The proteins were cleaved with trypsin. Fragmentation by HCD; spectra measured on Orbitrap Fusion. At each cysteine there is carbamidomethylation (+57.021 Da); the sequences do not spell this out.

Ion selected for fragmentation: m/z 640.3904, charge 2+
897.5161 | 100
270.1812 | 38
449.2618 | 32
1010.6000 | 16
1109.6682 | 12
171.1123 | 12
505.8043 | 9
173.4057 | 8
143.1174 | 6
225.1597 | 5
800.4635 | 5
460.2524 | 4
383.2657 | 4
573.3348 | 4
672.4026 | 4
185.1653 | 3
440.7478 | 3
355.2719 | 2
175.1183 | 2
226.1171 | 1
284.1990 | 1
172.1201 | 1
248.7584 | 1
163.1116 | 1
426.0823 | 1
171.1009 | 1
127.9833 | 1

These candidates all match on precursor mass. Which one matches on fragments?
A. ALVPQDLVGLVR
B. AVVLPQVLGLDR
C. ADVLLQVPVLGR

Answer: B (AVVLPQVLGLDR).

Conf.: almost certain, 99%
Peak annotations: 175.1183 is y_1, 460.2524 is y_4, 573.3348 is y_5, 672.4026 is y_6, 800.4635 is y_7, 897.5161 is y_8, 449.2618 is y_8++, 1010.6000 is y_9, 505.8043 is y_9++, 1109.6682 is y_10, 171.1123 is b_2, 270.1812 is b_3, 383.2657 is b_4, 440.7478 is y_8-NH3++, 143.1174 is a_2, 355.2719 is a_4, 226.1171 is int(PQ), 284.1990 is int(LGL)